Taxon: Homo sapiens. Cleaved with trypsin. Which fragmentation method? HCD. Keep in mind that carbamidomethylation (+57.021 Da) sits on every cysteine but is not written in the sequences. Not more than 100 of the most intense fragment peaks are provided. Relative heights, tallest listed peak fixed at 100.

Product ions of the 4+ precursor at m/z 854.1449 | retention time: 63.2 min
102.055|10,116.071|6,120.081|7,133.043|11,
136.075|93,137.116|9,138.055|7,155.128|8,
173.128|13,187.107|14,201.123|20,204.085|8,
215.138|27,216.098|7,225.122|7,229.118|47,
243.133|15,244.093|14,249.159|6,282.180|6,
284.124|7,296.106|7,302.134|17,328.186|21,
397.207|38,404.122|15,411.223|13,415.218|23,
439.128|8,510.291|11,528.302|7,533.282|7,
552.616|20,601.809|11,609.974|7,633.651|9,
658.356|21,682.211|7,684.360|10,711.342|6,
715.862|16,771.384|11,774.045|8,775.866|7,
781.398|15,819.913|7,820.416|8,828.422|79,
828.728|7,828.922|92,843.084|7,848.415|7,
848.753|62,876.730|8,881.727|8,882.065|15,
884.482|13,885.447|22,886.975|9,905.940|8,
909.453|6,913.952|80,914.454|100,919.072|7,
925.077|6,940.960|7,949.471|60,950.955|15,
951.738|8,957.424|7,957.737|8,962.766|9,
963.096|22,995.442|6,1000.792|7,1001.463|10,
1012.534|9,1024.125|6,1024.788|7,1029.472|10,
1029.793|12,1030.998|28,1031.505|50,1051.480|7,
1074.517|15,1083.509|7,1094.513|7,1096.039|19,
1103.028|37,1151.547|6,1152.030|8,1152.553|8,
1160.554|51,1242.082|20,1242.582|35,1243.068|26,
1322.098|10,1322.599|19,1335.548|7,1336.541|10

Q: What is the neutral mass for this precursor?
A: M = (m/z − 1.00728) × 4 = 3412.550 Da.

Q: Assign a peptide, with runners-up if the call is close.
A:
- IDVSINECYDGSYAGNPQDIHRQPGFAFSR, probability 0.99

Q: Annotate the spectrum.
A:
102.055  Imm-E
120.081  Imm-F
133.043  Imm-C(cam)
136.075  Imm-Y
187.107  internal-VS
201.123  a2
216.098  internal-NE-28
229.118  b2
244.093  internal-NE
284.124  internal-DVS-18
302.134  internal-DVS
328.186  b3
397.207  b4-18
404.122  internal-NEC
415.218  b4
439.128  internal-CYD
510.291  b5-18
528.302  b5
533.282  y9(2+)
552.616  y14(3+)
601.809  y10(2+)
658.356  y11(2+)
715.862  y12(2+)
771.384  b7
774.045  y21(3+)
781.398  y7
819.913  y14-17(2+)
820.416  y14-17(2+) 13C
828.422  y14(2+)
828.922  y14(2+) 13C
881.727  y23(3+)
882.065  y23(3+) 13C
885.447  y15(2+)
909.453  y8
913.952  y16(2+)
914.454  y16(2+) 13C
940.960  y17-17(2+)
949.471  y17(2+)
962.766  y25(3+)
963.096  y25(3+) 13C
1029.472  y27(3+)
1030.998  y18(2+)
1031.505  y18(2+) 13C
1051.480  b28(3+)
1074.517  y19(2+)
1094.513  y20-17(2+)
1103.028  y20(2+)
1151.547  y21-18(2+)
1152.030  y21-17(2+)
1160.554  y21(2+)
1242.082  y22(2+)
1242.582  y22(2+) 13C
1322.098  y23(2+)
1322.599  y23(2+) 13C
1335.548  b12-18
1336.541  b12-17

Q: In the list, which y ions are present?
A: y7, y8, y9, y10, y11, y12, y14, y15, y16, y17, y18, y19, y20, y21, y22, y23, y25 and y27.